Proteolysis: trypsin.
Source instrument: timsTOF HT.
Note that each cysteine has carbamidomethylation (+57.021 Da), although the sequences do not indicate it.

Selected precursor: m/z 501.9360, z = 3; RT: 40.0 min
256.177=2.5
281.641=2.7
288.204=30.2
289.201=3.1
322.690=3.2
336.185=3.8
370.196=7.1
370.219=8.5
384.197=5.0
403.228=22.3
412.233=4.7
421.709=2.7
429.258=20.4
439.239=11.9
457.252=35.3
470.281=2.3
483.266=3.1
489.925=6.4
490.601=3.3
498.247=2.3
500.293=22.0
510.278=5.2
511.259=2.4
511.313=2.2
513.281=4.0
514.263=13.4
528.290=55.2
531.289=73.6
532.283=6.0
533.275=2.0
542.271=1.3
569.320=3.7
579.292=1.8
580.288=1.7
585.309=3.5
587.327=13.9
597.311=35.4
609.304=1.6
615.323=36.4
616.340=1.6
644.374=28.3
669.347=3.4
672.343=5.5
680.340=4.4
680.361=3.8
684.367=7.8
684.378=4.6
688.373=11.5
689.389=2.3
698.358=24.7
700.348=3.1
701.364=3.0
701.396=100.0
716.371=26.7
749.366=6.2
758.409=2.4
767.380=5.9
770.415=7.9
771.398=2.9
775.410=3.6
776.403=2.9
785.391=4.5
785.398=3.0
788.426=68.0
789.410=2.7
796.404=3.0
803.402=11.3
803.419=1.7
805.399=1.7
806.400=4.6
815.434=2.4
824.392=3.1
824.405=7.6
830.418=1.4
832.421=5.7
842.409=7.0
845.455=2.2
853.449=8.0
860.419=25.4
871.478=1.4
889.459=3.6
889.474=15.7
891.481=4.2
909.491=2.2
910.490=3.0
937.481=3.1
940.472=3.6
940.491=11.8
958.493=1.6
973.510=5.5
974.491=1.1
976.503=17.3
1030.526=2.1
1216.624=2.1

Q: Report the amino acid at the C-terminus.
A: R, that is, arginine.

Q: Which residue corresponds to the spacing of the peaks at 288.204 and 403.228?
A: A gap of 115.024 fits aspartate (D), residue mass 115.027.

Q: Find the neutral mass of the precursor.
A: 1502.786 Da, found by subtracting 1.00728 from the m/z and multiplying the difference by 3.

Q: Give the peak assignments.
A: b2 (256.177), y2 (288.204), y5^2 (322.690), b3 (370.219), y3 (403.228), b9-H2O^2 (421.709), a4 (429.258), b4-H2O (439.239), b4 (457.252), a5 (500.293), b5-H2O (510.278), b5-NH3 (511.259), y4-H2O (513.281), y4-NH3 (514.263), b5 (528.290), y4 (531.289), a6 (587.327), b6-H2O (597.311), b6 (615.323), y5 (644.374), y6-NH3 (684.367), a7 (688.373), b7-H2O (698.358), y6 (701.396), b7 (716.371), y7-H2O (770.415), y7-NH3 (771.398), a8 (775.410), b8-H2O (785.391), y7 (788.426), b8 (803.402), b9-H2O (842.409), b9 (860.419), y8 (889.474), y9-H2O (958.493), b10 (973.510), y9 (976.503), y10-NH3 (1030.526)

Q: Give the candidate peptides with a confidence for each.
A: RVNSASTSGLQDLR
How sure: 99%

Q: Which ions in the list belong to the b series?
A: b2, b3, b4, b5, b6, b7, b8, b9 and b10.

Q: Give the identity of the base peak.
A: m/z 701.396 is due to y6, that is, the last 6 residues (GLQDLR), charge 1+.